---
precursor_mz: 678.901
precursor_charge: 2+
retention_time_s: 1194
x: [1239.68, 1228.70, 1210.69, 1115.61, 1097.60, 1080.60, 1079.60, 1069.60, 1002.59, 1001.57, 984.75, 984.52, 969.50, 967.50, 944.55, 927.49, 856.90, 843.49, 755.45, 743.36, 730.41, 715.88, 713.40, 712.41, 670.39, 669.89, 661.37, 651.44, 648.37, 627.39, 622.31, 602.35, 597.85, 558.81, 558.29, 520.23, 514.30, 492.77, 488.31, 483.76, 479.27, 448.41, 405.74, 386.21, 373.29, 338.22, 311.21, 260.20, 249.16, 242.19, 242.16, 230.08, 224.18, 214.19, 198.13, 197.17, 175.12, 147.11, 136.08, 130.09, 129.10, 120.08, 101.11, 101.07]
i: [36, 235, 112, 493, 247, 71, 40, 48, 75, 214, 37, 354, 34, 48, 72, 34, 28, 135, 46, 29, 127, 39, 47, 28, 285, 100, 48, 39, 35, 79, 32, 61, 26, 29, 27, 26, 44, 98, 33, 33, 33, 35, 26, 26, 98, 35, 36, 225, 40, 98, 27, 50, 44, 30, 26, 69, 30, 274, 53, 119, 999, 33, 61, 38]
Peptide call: KLNGTIQNDILK [near certain, 99%]
Modified residues: none
Bond coverage: 11 of 11
Cleavage: one end was not made by the enzyme
Ion assignments: y1-H2O = 129.10; y10 = 1115.61; b9 = 984.52; precursor-NH3^2 = 670.39; y1 = 147.11; b10 = 1097.60; y11 = 1228.70; y2 = 260.20; y9 = 1001.57; y7 = 843.49; y6 = 730.41; y1-NH3 = 130.09; b11 = 1210.69; precursor-H2O^2 = 669.89; b9^2 = 492.77; b2 = 242.19; y3 = 373.29; b6 = 627.39; y8 = 944.55; a1 = 101.11; y5 = 602.35; b9-NH3 = 967.50; a10 = 1069.60; y6-NH3 = 713.40; b7 = 755.45; b5 = 514.30; b2-H2O = 224.18; b10-H2O = 1079.60; imm Q = 101.07; b3-H2O = 338.22; b9-H2O^2 = 483.76; y4 = 488.31; a2 = 214.19; y6-H2O = 712.41

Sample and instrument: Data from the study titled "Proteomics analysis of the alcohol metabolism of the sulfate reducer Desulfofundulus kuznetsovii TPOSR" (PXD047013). The sample derives from Desulfofundulus sp. TPOSR. Proteolytic enzyme: trypsin. Setup: Orbitrap Exploris 480, HCD.